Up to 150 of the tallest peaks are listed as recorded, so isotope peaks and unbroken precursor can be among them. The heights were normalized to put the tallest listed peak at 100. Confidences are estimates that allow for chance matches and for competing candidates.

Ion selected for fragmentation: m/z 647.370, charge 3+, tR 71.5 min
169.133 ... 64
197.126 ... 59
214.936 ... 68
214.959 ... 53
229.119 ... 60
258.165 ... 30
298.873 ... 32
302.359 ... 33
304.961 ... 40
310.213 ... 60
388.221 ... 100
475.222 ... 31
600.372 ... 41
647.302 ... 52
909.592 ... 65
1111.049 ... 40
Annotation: y4 = 388.221, y6 = 600.372, y9 = 909.592, b2 = 229.119, int. IPV = 310.213
Ranked matches:
1. VETLGTSTEIPVLVLPSGK | 60%
Observed mass: 1939.088 Da

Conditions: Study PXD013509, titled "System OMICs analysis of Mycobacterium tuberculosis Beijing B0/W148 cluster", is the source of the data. In terms of species, the sample is from Mycobacterium tuberculosis. Sample conditions: material: cells; medium: Middlebrook 7H9 with OADC; extract: whole-cell lysate, in-gel trypsin digest. Cleaved with trypsin. Instrument | Q Exactive.